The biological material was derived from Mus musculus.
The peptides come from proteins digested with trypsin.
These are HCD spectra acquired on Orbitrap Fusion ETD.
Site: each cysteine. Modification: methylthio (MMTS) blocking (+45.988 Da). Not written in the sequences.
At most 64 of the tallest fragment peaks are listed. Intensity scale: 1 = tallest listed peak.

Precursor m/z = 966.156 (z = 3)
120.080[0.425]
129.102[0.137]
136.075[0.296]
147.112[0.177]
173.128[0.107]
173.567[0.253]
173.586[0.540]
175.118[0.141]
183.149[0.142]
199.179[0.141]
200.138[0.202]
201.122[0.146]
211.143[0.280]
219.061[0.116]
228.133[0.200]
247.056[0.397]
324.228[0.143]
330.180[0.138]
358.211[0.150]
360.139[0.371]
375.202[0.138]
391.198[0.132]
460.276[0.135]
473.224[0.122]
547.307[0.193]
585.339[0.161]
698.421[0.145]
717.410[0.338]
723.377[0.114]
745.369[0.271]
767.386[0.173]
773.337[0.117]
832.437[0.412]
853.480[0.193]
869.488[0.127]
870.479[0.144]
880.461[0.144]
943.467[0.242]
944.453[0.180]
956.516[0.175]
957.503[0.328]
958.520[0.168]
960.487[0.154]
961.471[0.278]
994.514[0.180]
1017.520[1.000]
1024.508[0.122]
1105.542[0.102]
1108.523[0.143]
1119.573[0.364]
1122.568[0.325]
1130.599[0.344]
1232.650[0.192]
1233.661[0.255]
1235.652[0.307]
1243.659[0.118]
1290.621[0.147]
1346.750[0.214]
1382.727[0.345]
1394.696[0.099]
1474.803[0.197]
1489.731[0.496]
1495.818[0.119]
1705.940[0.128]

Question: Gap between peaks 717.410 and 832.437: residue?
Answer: The gap amounts to 115.027; the matching residue is asparagine (N) with deamidation at residue mass 115.027.

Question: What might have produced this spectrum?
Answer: GLYGINEDVFLSVPCILGQN(deam)GISDVVK
Posterior probability: 0.99

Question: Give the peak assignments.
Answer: 147.112 [y1 +K] | 173.128 [y3++ +VV] | 460.276 [y4 +D] | 547.307 [y5 +S] | 717.410 [y7 +GI] | 832.437 [y8 +N(deam)] | 960.487 [y9 +Q] | 1017.520 [y10 +G] | 1130.599 [y11 +L] | 1489.731 [y14 +PCI] | 745.369 [y14++] | 391.198 [b4] | 1108.523 [b10] | 129.102 [y1-H2O] | 1290.621 [b12-H2O] | 360.139 [int. PCI] | 473.224 [int. PCIL] | 120.080 [imm(F)] | 136.075 [imm(Y)]

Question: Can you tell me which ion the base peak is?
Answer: Peak at m/z 1017.520, assigned y10: the last 10 residues (GQNGISDVVK), charge 1+.

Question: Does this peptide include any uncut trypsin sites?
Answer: No site was missed.